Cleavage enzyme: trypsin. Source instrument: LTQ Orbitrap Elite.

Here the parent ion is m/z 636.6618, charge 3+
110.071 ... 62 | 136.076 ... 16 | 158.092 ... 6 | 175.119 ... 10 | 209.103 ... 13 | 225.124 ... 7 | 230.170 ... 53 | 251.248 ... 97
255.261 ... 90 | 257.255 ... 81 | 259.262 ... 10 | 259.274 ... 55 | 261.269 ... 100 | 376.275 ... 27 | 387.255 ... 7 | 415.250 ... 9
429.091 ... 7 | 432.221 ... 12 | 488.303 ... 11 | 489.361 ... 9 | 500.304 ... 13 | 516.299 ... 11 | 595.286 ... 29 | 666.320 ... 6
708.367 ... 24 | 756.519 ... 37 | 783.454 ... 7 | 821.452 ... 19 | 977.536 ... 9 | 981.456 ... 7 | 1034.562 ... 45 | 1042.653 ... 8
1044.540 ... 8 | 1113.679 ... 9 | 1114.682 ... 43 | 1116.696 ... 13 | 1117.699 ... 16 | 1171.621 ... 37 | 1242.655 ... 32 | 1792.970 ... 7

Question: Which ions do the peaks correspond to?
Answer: 175.12 is y1, 432.22 is y4, 595.29 is y5, 708.37 is y6, 821.45 is y7, 977.54 is y9, 1034.56 is y10, 1171.62 is y11, 1242.66 is y12, 666.32 is b6, 158.09 is y1-NH3, 225.12 is b2-H2O, 110.07 is imm H, 136.08 is imm Y

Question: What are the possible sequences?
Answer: (+42.01)-SLNTAHAHGGVLIYAGER - firm, 99%

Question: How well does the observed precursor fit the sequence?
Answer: The calculated m/z is 636.6623, so the error is -0.7 ppm.